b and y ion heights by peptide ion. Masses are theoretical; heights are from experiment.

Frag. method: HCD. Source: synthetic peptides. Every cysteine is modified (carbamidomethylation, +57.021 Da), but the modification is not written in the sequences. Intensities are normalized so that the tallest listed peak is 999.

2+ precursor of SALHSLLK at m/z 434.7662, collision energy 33
147.11/999 y1
159.08/280 b2
260.20/370 y2
272.16/40 b3
299.19/350 y5^2
355.73/310 y6^2
361.71/50 b7^2
373.28/180 y3
391.25/210 y7^2
409.22/290 b4
460.31/450 y4
496.25/340 b5
597.37/649 y5
609.34/380 b6
710.46/310 y6
722.42/110 b7
781.49/100 y7

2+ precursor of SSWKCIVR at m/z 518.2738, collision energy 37
175.07/60 b2
175.12/699 y1
274.19/90 y2
338.20/110 y5^2
387.27/110 y3
431.24/90 y6^2
474.76/80 y7^2
547.30/999 y4
649.28/20 b5
675.40/859 y5
861.48/280 y6
948.51/20 y7

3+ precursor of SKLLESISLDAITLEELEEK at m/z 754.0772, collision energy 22
147.11/80 y1
216.13/60 b2
276.16/140 y2
329.22/20 b3
405.20/270 y3
442.30/50 b4
445.23/60 y7^2
495.75/260 y8^2
518.28/150 y4
543.81/120 b10^2
552.30/120 y9^2
571.34/130 b5
579.32/320 b11^2
587.81/20 y10^2
635.87/140 b12^2
645.33/40 y11^2
647.32/240 y5
658.38/30 b6
686.39/280 b13^2
742.93/50 b14^2
745.39/40 y13^2
771.46/120 b7
776.37/739 y6
807.45/70 b15^2
845.44/10 y15^2
858.49/50 b8
871.97/90 b16^2
889.45/490 y7
909.96/10 y16^2
928.52/50 b17^2
971.58/60 b9
990.50/999 y8
993.04/30 b18^2
1057.56/20 b19^2
1086.60/90 b10
1103.58/180 y9
1157.64/390 b11
1174.62/50 y10
1270.73/150 b12
1289.65/60 y11
1371.77/40 b13

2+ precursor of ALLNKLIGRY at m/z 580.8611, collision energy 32
182.08/40 y1
185.13/569 b2
298.21/140 b3
338.18/20 y2
375.24/100 y6^2
395.20/380 y3
412.26/60 b4
432.26/250 y7^2
488.80/440 y8^2
490.32/70 b9^2
508.29/659 y4
540.35/40 b5
545.34/200 y9^2
621.37/999 y5
653.43/130 b6
749.47/480 y6
766.52/40 b7
863.51/759 y7
976.59/410 y8
1089.68/10 y9